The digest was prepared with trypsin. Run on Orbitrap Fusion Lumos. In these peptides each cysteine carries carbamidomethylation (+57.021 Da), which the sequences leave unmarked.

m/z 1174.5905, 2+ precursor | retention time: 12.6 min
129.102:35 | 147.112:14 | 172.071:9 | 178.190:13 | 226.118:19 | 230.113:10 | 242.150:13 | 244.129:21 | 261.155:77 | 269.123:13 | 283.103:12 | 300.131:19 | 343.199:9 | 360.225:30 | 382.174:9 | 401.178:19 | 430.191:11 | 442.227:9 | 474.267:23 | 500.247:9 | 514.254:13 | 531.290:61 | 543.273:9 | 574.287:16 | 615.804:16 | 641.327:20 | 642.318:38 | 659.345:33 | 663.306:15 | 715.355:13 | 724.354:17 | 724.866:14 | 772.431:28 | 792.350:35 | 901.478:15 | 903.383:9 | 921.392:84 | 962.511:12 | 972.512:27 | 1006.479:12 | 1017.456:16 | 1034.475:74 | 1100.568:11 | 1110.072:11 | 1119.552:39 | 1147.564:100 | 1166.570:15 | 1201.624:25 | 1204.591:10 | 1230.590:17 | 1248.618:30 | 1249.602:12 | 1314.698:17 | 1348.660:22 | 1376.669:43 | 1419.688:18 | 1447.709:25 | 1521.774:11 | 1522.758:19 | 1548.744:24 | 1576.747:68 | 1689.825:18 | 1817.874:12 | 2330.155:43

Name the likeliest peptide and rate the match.
ERDVYEELLTQAEIQGNVNK
Assignment confidence: very high

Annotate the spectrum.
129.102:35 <y1-H2O> | 147.112:14 <y1> | 172.071:9 <GN internal> | 178.190:13 <none> | 226.118:19 <none> | 230.113:10 <TQ internal> | 242.150:13 <IQ internal> | 244.129:21 <y2-NH3> | 261.155:77 <y2> | 269.123:13 <b2-NH3> | 283.103:12 <none> | 300.131:19 <QGN internal> | 343.199:9 <y3-NH3> | 360.225:30 <y3> | 382.174:9 <none> | 401.178:19 <b3> | 430.191:11 <TQAE internal> | 442.227:9 <QAEI internal> | 474.267:23 <y4> | 500.247:9 <b4> | 514.254:13 <y5-NH3> | 531.290:61 <y5> | 543.273:9 <none> | 574.287:16 <none> | 615.804:16 <b10-H2O²⁺> | 641.327:20 <none> | 642.318:38 <y6-NH3> | 659.345:33 <y6> | 663.306:15 <b5> | 715.355:13 <b12-H2O²⁺> | 724.354:17 <b12²⁺> | 724.866:14 <none> | 772.431:28 <y7> | 792.350:35 <b6> | 901.478:15 <y8> | 903.383:9 <b7-H2O> | 921.392:84 <b7> | 962.511:12 <none> | 972.512:27 <y9> | 1006.479:12 <a8> | 1017.456:16 <b8-NH3> | 1034.475:74 <b8> | 1100.568:11 <y10> | 1110.072:11 <y19²⁺> | 1119.552:39 <none> | 1147.564:100 <b9> | 1166.570:15 <none> | 1201.624:25 <y11> | 1204.591:10 <none> | 1230.590:17 <b10-H2O> | 1248.618:30 <b10> | 1249.602:12 <none> | 1314.698:17 <y12> | 1348.660:22 <none> | 1376.669:43 <b11> | 1419.688:18 <none> | 1447.709:25 <b12> | 1521.774:11 <none> | 1522.758:19 <none> | 1548.744:24 <a13> | 1576.747:68 <b13> | 1689.825:18 <b14> | 1817.874:12 <b15> | 2330.155:43 <none>

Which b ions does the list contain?
b3, b4, b5, b6, b7, b8, b9, b10, b11, b12, b13, b14 and b15.

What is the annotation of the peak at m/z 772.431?
Peak m/z 772.431 -> y7: the last 7 residues (IQGNVNK), charge 1+.

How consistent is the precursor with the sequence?
The theoretical value, m/z 1174.5901, yields a relative error of +0.4 ppm.